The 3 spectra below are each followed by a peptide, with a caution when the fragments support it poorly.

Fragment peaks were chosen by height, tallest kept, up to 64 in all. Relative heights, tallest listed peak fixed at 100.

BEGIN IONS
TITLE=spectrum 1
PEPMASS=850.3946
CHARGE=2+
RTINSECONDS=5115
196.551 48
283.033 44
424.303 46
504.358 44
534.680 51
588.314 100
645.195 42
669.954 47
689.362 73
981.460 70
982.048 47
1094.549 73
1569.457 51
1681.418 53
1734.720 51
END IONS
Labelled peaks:
y5 588.314
y6 689.362
y8 981.460
y9 1094.549
Top candidate: AMQM(ox)QLYETPTGWK
Reliability: likely
Alternatives: AM(ox)QMQLYETPTGWK - unlikely

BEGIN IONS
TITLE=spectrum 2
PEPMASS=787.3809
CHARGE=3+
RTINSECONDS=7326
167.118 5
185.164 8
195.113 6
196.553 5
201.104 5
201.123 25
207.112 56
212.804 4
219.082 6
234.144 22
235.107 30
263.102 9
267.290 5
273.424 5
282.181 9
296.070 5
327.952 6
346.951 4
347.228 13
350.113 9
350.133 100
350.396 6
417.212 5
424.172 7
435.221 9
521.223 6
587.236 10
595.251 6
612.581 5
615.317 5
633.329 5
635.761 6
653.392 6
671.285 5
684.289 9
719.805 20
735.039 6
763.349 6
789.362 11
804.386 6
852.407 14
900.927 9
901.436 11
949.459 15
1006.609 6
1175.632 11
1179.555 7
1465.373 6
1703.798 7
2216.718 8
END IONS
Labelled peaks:
y2 234.144
y3 347.228
y15 1703.798
y15 2+ 852.407
y16 2+ 900.927
y17 2+ 949.459
b2 235.107
b3 350.133
a2 207.112
int. PP-CO 167.118
int. PP 195.113
int. IS 201.123
int. FD 263.102
int. PPMGPD 595.251
y16 2+ iso1 901.436
Top candidate: SFDIPPPPMGPDHDYYAIISK
Reliability: probable
Alternatives: none in contention
PTMs: none
Mass error: +0.6 ppm

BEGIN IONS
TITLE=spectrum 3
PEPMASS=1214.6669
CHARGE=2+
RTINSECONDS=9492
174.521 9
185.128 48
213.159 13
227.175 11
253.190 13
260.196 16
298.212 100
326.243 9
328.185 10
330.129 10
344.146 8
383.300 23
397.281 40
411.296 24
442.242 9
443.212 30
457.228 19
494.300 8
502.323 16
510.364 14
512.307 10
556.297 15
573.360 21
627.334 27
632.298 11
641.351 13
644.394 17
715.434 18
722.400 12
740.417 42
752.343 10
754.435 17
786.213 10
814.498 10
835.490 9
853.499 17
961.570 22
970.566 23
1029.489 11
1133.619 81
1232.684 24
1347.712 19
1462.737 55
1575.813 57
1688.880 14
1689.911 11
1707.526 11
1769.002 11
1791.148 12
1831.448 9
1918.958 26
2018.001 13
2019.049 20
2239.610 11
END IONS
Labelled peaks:
y2 260.196
y4 502.323
y5 573.360
y6 644.394
y7 715.434
y8 814.498
y9 961.570
y11 1133.619
y12 1232.684
y13 1347.712
y14 1462.737
y15 1575.813
y18 1918.958
b2 185.128
b3 298.212
b4 411.296
b5 510.364
b7 740.417
b8 853.499
b7-H2O 722.400
b8-H2O 835.490
a4 383.300
int. IV 213.159
int. II 227.175
int. IIV 326.243
int. IVD 328.185
int. VDD 330.129
int. DDI 344.146
int. AIIV 397.281
int. IVDD 443.212
int. DDII 457.228
Top candidate: IAIIVDDIIDDVGDFVAAAEILK
Reliability: confident
Alternatives: none in contention
PTMs: none
Mass error: +1.8 ppm

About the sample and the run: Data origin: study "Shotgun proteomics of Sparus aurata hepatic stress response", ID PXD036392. Sample from Sparus aurata. Conditions of this sample: material: liver; trial: hypoxia; time: 48 h. Protein digestion was performed with trypsin. Run on Q Exactive.